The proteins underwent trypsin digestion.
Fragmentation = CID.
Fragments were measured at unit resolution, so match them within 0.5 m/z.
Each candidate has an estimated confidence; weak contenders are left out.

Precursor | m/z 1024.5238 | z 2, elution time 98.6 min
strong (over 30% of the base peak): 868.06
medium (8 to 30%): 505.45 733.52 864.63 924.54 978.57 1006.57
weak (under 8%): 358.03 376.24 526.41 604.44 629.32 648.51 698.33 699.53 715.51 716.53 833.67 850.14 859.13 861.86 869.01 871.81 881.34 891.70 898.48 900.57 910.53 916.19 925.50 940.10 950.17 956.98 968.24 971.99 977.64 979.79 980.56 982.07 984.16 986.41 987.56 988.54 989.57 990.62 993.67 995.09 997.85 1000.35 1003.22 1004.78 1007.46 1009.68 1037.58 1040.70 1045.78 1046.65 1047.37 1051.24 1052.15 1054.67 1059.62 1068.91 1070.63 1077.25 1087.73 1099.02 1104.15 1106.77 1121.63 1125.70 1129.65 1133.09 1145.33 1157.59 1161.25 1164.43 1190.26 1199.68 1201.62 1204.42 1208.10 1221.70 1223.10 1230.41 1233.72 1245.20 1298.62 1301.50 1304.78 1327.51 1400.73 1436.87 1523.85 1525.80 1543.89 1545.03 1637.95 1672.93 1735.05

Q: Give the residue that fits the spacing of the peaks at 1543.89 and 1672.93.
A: The difference is 129.04, which corresponds to glutamate (E), residue mass 129.04.

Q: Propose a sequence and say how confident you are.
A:
- SLLPNSSQDELMEVEK[TMT6plex], firm

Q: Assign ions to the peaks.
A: 376.24: y_1, 505.45: y_2, 604.44: y_3, 733.52: y_4, 864.63: y_5, 977.64: y_6, 1106.77: y_7, 1221.70: y_8, 1436.87: y_10, 1523.85: y_11, 1735.05: y_13, 868.06: y_13 2+, 1543.89: b_14, 1672.93: b_15, 715.51: y_4-H2O, 716.53: y_4-NH3, 924.54: b_9-H2O or y_14 2+, 1545.03: b_14 M+1

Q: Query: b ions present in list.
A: b14 and b15.

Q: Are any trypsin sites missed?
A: Zero.

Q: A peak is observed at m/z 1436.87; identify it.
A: The peak at m/z 1436.87 is y_10: the last 10 residues (SQDELMEVEK), charge 1+.

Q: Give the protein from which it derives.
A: Serine/arginine repetitive matrix protein 2 (Srrm2, Q8BTI8), residues 1188 to 1203.